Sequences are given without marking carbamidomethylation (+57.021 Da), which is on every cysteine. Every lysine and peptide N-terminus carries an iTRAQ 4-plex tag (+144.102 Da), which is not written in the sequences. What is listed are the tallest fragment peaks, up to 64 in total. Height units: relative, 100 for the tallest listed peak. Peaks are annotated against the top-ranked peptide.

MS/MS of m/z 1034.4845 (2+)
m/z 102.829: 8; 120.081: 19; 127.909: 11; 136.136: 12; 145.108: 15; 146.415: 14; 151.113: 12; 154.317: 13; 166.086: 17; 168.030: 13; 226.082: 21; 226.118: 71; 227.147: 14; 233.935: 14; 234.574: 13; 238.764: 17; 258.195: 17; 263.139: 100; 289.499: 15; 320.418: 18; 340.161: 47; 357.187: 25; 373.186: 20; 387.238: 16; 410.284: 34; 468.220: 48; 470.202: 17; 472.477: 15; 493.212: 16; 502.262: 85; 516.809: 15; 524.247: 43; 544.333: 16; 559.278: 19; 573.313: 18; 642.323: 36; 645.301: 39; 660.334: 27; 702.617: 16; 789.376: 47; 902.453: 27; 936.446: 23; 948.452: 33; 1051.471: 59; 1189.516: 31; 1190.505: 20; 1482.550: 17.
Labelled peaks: y(1) = 166.086 | y(2) = 263.139 | b(1) = 258.195 | b(2) = 387.238 | b(3) = 502.262 | b(4) = 559.278 | b(5) = 660.334 | b(6) = 789.376 | b(7) = 936.446 | b(8) = 1051.471 | y(3)-H2O = 373.186 | b(5)-H2O = 642.323 | int(PQN) = 340.161 | int(PQNQ) = 468.220 | F immonium = 120.081 | tag ion = 145.108
Match: LEDGTEFDSSLPQNQPF
Confidence in the match: almost certain, 99%
Elemental formula: C88[13C]3H134N21[15N]O33 | Monoisotopic mass: 2066.9555 Da | Precursor mass error: -0.5 ppm | Bond coverage: 10 of 16 | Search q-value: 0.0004 | Protein match: Peptidyl-prolyl cis-trans isomerase FKBP2 (Fkbp2, P45878) | Residues: 58-74 | Taxon: Mus musculus | Measured neutral mass: 2066.954 Da

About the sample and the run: The analysed material came from Mus musculus. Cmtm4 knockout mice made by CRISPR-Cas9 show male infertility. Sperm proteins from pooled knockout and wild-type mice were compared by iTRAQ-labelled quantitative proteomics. Conditions of this sample: material: sperm; itraq mix: Cmtm4 knockout and wild type. The proteins were cleaved with trypsin. Note that the instrument was Q Exactive.